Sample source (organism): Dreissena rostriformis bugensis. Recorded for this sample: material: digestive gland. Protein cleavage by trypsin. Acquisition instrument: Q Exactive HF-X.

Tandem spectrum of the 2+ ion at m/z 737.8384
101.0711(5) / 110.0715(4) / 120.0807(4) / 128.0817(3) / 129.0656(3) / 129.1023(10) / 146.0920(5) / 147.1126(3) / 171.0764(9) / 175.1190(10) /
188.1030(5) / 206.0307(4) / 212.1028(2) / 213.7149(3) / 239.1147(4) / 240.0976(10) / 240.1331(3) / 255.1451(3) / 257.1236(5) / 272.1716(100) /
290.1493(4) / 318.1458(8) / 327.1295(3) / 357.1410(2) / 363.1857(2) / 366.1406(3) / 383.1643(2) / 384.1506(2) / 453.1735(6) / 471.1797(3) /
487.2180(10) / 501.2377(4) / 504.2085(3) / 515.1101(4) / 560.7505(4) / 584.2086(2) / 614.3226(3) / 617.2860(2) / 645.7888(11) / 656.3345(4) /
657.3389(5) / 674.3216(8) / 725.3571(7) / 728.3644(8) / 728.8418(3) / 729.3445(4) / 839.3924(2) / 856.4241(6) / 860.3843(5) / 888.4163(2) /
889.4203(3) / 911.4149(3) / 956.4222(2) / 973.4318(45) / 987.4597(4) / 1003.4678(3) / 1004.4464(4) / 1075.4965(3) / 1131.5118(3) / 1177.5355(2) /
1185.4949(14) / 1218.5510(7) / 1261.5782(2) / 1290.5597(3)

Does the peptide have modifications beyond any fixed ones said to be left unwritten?
None.

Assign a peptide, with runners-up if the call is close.
QQSGSMQNINDPR [0.99]

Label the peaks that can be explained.
* 175.1190 = y1 +R
* 272.1716 = y2 +P
* 501.2377 = y4 +ND
* 614.3226 = y5 +I
* 728.3644 = y6 +N
* 856.4241 = y7 +Q
* 987.4597 = y8 +M
* 1131.5118 = y10 +GS
* 1218.5510 = y11 +S
* 257.1236 = b2 +QQ
* 255.1451 = y2-NH3
* 839.3924 = y7-NH3
* 239.1147 = b2-H2O
* 240.0976 = b2-NH3
* 327.1295 = b3-NH3
* 383.1643 = b4-H2O
* 384.1506 = b4-NH3
* 471.1797 = b5-NH3
* 956.4222 = b9-H2O
* 1185.4949 = b11-H2O
* 101.0711 = a1
* 728.8418 = precursor-H2O 2+
* 729.3445 = precursor-H2O 2+ iso1